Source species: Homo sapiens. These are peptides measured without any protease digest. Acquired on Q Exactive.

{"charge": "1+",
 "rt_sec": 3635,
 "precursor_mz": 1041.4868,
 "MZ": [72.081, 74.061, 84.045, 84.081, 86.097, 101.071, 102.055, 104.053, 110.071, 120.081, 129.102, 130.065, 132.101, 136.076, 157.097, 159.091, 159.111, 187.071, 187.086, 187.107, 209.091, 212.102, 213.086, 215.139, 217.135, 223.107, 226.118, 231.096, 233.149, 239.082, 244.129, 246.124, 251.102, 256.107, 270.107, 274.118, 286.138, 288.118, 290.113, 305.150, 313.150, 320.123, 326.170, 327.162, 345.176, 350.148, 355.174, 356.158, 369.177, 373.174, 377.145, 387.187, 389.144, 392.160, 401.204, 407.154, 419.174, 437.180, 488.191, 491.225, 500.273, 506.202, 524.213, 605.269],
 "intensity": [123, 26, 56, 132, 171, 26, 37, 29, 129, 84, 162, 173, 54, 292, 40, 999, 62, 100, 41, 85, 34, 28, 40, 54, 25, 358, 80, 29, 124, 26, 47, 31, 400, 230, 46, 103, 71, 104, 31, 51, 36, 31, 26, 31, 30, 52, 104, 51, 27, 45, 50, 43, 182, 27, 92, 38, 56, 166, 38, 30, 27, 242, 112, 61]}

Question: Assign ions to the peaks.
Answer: 132.101 -> y(1), 233.149 -> y(2), 251.102 -> b(2), 437.180 -> b(3), 524.213 -> b(4), 215.139 -> y(2)-H2O, 401.204 -> y(4)-H2O, 500.273 -> y(5)-H2O, 506.202 -> b(4)-H2O, 605.269 -> b(5)-H2O, 223.107 -> a(2), 129.102 -> internal VG-CO, 157.097 -> internal VG, 159.111 -> internal SV-CO, 187.071 -> internal GE, 187.107 -> internal SV, 213.086 -> internal ET-H2O, 226.118 -> internal SVG-H2O, 231.096 -> internal ET, 244.129 -> internal SVG, 246.124 -> internal WS-CO, 256.107 -> internal WS-H2O, 270.107 -> internal GET-H2O, 274.118 -> internal WS, 286.138 -> internal VGE, 288.118 -> internal GET, 350.148 -> internal YW, 387.187 -> internal VGET, 72.081 -> imm(V), 74.061 -> imm(T), 84.045 -> imm(E-H2O), 86.097 -> imm(L/I), 102.055 -> imm(E), 136.076 -> imm(Y), 159.091 -> imm(W)

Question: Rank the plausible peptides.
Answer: SYWSVGETI, probability 0.99

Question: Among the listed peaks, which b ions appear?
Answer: b2, b3 and b4.

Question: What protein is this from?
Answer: Transmembrane emp24 domain-containing protein 3 (TMED3, Q9Y3Q3), residues 180 to 188.

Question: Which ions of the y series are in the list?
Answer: y1 and y2.